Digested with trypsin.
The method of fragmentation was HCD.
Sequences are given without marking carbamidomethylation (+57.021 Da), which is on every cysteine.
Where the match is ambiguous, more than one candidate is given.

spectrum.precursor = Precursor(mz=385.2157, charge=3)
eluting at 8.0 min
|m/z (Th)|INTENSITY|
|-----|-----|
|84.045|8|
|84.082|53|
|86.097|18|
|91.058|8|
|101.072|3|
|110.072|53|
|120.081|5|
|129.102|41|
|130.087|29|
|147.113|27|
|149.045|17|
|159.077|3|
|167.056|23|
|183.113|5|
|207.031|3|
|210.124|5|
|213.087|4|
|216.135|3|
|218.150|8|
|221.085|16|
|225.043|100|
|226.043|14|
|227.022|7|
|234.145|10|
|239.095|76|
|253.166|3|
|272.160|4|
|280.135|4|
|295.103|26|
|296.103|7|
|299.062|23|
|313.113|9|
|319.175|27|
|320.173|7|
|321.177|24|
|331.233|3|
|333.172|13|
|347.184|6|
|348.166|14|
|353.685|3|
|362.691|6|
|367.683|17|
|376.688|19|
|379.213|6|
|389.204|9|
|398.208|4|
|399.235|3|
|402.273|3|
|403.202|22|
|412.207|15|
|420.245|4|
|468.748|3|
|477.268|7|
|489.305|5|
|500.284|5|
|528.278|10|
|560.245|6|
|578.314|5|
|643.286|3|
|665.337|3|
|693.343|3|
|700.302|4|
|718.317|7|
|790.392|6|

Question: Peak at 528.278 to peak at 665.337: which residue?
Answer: The gap comes to 137.059. The residue that fits is histidine (H), residue mass 137.059.

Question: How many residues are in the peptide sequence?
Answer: Residues: 10.

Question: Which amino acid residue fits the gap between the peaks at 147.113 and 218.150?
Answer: The observed gap, 71.037, agrees with the residue mass of alanine (A), 71.037.

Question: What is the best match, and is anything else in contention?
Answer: LREEHSALAK, high, 99%

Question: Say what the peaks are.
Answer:
m/z 84.045: Imm-E-H2O
m/z 84.082: Imm-K-NH3
m/z 86.097: Imm-L/I
m/z 110.072: Imm-H
m/z 129.102: y(1)-H2O
m/z 130.087: y(1)-NH3
m/z 147.113: y(1)
m/z 218.150: y(2)
m/z 253.166: b(2)-NH3
m/z 272.160: internal SAL
m/z 331.233: y(3)
m/z 333.172: b(5)^2+
m/z 367.683: b(6)-H2O^2+
m/z 376.688: b(6)^2+
m/z 379.213: parent-H2O^3+
m/z 399.235: b(3)
m/z 402.273: y(4)
m/z 403.202: b(7)-H2O^2+
m/z 412.207: b(7)^2+
m/z 468.748: b(8)^2+
m/z 489.305: y(5)
m/z 500.284: a(4)
m/z 528.278: b(4)
m/z 665.337: b(5)
Likely also present: QVHPDTGVSSK/3 at m/z 385.53, with y(2) 234.145, y(3) 321.177, y(4) 420.245, y(5) 477.268, y(6) 578.314, y(7) 693.343, y(8) 790.392